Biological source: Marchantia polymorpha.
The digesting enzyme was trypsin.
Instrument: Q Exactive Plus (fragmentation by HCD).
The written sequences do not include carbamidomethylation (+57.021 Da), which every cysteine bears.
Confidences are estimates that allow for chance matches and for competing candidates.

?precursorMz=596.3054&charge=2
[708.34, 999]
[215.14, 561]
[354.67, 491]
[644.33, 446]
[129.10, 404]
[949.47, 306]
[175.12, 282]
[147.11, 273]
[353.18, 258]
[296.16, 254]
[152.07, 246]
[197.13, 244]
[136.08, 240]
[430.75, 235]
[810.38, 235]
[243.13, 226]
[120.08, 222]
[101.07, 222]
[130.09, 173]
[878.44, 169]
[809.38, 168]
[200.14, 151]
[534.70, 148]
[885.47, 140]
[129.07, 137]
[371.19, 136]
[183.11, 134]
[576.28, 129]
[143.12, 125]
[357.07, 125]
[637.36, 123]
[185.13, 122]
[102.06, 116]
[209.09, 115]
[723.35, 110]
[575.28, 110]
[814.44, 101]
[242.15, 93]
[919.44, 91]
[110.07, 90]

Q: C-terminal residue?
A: Arginine, i.e. R.

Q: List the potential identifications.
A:
* EIAGLPM[Oxidation]TTSR, confident, 99%

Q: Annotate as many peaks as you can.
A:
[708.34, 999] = y6
[215.14, 561] = a2
[354.67, 491] = y6(2+)
[644.33, 446] = y6-CH4SO
[129.10, 404] = unassigned
[949.47, 306] = y9
[175.12, 282] = y1
[147.11, 273] = unassigned
[353.18, 258] = b4-H2O
[296.16, 254] = b3-H2O
[152.07, 246] = unassigned
[197.13, 244] = unassigned
[136.08, 240] = unassigned
[430.75, 235] = unassigned
[810.38, 235] = unassigned
[243.13, 226] = b2
[120.08, 222] = unassigned
[101.07, 222] = int. AG-CO
[130.09, 173] = unassigned
[878.44, 169] = y8
[809.38, 168] = unassigned
[200.14, 151] = unassigned
[534.70, 148] = unassigned
[885.47, 140] = unassigned
[129.07, 137] = int. AG
[371.19, 136] = b4
[183.11, 134] = unassigned
[576.28, 129] = unassigned
[143.12, 125] = unassigned
[357.07, 125] = unassigned
[637.36, 123] = unassigned
[185.13, 122] = int. IA
[102.06, 116] = a1
[209.09, 115] = unassigned
[723.35, 110] = unassigned
[575.28, 110] = unassigned
[814.44, 101] = y8-CH4SO
[242.15, 93] = int. IAG
[919.44, 91] = unassigned
[110.07, 90] = unassigned

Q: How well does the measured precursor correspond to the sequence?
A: Theory gives m/z 596.3055; the error is then -0.2 ppm.

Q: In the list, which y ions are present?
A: y1, y6, y8 and y9.

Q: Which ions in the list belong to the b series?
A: b2 and b4.

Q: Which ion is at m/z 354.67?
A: m/z 354.67: y6(2+), the last 6 residues (PMTTSR), charge 2+.